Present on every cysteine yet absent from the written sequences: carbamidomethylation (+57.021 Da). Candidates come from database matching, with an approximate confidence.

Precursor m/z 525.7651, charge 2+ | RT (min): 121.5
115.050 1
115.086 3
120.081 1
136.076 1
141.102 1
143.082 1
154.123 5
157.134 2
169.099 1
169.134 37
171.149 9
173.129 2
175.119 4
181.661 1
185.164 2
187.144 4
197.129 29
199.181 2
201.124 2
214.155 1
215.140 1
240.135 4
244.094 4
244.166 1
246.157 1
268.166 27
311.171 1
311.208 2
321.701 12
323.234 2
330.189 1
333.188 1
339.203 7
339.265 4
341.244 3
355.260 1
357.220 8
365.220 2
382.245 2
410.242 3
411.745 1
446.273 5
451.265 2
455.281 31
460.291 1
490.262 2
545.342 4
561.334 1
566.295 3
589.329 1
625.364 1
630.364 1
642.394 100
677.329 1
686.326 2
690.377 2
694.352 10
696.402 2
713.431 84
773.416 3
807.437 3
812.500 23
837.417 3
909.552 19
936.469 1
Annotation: {"y1 +R": 175.119, "y3 +YL": 451.265, "y4 +D": 566.295, "y5 +Q": 694.352, "y6 +I": 807.437, "y7 +E": 936.469, "b2 +GG": 115.050, "b3 +E": 244.094, "y5-NH3": 677.329, "immonium Y": 136.076}
Proposed peptides:
#1 GGEIQDYLR [high, 90%]
PTMs: none | Share of listed intensity explained: 6% | Bonds covered: 6 of 8 | Observed mass: 1049.516 Da
Probably co-isolated: AAPVAPVLSAR, charge 2, m/z 526.32; its peaks: b2 143.082, b3 240.135, y2 246.157, y3 333.188, b4 339.203, b5 410.242, y4 446.273, y5 545.342, y6 642.394, y7 713.431, y8 812.500, y9 909.552

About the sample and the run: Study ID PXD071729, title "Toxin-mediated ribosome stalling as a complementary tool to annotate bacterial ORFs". Sampled organism(s): Mycobacterium tuberculosis H37Rv. Cleaved with trypsin. The experiment used Orbitrap Eclipse as its mass spectrometer.